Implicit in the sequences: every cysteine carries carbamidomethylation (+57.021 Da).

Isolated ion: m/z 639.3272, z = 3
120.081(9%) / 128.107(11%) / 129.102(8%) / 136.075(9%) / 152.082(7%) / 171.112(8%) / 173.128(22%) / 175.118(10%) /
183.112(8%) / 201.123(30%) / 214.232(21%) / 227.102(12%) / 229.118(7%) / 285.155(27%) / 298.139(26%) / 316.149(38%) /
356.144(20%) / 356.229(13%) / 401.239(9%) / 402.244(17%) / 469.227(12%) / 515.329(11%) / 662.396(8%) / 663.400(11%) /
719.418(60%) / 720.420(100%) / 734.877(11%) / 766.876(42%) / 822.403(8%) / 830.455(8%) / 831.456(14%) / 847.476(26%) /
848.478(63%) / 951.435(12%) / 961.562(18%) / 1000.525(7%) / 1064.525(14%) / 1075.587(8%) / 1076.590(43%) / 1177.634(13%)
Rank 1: IGNVPEEILEDVN[+0.9840]AM[+15.9949]KK
Certainty: 80%
Peak annotations: 129.102 [y1-H2O], 171.112 [b2], 285.155 [b3], 734.877 [y13-CH4SO²⁺], 766.876 [y13²⁺], 822.403 [y7], 951.435 [y8], 1000.525 [y9-CH4SO], 1064.525 [y9]

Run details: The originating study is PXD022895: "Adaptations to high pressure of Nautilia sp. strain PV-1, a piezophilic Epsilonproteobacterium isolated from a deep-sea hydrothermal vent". Sample species: Nautilia sp. PV-1. Experimental condition: strain: PV-1; material: cells; genome: NZ_CP026530. Enzyme: trypsin. Measured on Q Exactive HF.